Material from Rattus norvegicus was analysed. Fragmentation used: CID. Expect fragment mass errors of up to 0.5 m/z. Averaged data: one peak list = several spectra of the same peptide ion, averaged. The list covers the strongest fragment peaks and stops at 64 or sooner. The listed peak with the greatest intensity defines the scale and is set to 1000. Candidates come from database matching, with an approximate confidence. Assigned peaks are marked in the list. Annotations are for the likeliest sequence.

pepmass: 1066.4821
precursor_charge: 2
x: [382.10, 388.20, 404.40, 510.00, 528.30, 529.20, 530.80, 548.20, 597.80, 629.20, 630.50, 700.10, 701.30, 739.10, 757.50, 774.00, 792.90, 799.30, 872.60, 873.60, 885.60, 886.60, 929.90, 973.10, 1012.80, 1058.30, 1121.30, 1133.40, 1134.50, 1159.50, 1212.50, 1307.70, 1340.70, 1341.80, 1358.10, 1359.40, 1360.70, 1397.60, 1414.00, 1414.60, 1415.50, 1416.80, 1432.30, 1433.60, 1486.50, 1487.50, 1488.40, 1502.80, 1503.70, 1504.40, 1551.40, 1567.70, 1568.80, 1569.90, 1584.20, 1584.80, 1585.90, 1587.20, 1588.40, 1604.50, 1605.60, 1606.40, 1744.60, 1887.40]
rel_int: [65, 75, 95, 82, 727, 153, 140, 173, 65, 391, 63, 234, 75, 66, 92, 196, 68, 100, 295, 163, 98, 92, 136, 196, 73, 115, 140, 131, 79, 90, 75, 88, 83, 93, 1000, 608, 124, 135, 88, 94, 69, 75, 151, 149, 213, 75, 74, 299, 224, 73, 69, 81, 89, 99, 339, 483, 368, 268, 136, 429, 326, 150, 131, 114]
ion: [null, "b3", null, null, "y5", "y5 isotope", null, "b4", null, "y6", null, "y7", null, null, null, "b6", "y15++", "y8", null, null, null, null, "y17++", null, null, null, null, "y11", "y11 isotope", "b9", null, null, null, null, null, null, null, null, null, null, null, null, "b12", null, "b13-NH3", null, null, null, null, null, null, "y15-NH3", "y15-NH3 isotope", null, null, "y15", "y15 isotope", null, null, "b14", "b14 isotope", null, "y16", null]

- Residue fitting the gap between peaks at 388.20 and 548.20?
  The residue mass of cysteine (C) with carbamidomethylation is 160.03, which matches the gap of 160.00.

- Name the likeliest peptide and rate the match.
  C[+57.0215]LNC[+57.0215]PEPQC[+57.0215]SSVATPGQVK
Reliability: 0.99
Alternatives: none close

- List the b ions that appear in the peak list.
  b3, b4, b6, b9, b12 and b14.